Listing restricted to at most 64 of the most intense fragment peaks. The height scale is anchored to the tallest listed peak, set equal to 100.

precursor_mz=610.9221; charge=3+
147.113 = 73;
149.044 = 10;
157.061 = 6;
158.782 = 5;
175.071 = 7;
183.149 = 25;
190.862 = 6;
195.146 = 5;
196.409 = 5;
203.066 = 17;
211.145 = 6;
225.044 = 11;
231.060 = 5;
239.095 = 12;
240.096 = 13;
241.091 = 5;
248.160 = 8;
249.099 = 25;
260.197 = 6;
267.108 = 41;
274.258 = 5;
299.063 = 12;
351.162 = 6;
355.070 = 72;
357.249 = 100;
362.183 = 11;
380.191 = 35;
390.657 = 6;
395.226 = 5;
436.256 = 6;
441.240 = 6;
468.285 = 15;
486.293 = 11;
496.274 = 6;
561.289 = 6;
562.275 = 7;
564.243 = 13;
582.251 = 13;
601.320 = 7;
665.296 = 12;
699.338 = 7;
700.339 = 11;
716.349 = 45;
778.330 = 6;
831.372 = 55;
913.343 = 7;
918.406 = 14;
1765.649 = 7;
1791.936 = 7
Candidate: EHISDTDDSDDDEPLK
How sure: very strong
Other contenders: nothing close
Theoretical neutral mass: 1829.7439 Da; Mass error: +0.3 ppm; Bonds covered: 11 of 15; Precursor neutral mass: 1829.744 Da; Residues the ladder does not order: E1-H2, S4-D5, T6-D8
Explained peaks:
147.113	y1
260.197	y2
357.249	y3
486.293	y4
601.320	y5
716.349	y6
831.372	y7
918.406	y8
267.108	b2
380.191	b3
582.251	b5
913.343	b8
468.285	y4-18
249.099	b2-18
362.183	b3-18
564.243	b5-18
665.296	b6-18
390.657	b7-18(2+)
175.071	int(SD-28)
183.149	int(PL-28)
203.066	int(SD)
211.145	int(PL)
231.060	int(DD)

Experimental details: The sample was taken from Caenorhabditis elegans. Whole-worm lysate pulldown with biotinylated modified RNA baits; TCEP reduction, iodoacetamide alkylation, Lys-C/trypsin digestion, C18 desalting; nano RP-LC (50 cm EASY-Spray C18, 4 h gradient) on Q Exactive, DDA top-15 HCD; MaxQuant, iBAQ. Recorded for this sample: material: whole worm lysate, RNA bait pulldown; time: gravid adult; medium: NGM plates with E. coli HB101. The protein sample was treated with trypsin for digestion. MS used: Q Exactive. Fragment m/z values are singly charged equivalents where a charge could be assigned, and as recorded otherwise.